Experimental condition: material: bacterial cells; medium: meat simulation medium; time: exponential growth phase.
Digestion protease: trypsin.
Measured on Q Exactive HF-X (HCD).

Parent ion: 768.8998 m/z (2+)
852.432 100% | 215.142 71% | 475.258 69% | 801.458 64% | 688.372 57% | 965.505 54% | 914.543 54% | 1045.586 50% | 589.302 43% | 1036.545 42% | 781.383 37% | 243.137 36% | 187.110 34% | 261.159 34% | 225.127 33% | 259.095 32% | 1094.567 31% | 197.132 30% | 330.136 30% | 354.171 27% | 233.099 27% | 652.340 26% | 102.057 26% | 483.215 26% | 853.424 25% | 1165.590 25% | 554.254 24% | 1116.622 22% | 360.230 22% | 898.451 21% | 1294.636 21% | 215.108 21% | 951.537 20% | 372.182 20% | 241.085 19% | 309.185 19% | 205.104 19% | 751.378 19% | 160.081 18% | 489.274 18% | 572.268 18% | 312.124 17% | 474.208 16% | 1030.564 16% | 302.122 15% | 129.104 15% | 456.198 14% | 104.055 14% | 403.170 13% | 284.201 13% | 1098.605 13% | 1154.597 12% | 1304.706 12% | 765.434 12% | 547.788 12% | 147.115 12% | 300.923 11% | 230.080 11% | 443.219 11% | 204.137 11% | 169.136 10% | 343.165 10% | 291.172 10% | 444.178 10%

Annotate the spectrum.
147.12	y1 +K
204.14	y2 +G
291.17	y3 +S
475.26	y5 +PS
589.30	y6 +N
688.37	y7 +V
801.46	y8 +I
914.54	y9 +L
1045.59	y10 +M
1116.62	y11 +A
1304.71	y13 +ST
233.10	b2 +MT
129.10	y1-H2O
187.11	y2-NH3
1098.61	y11-H2O
302.12	b3-H2O
403.17	b4-H2O
474.21	b5-H2O
205.10	a2
104.06	Imm-M

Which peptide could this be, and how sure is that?
MTSTAMLIVNPSSGK, probability 0.99
Looks chimeric with: ELEEALAEYEVNK, 2+, precursor 768.89. Ions: b2 243.14, y2 261.16, y3 360.23, b3 372.18, y4 489.27, b5 572.27, y5 652.34, y6 781.38, y8 965.51, y9 1036.55, y10 1165.59, y11 1294.64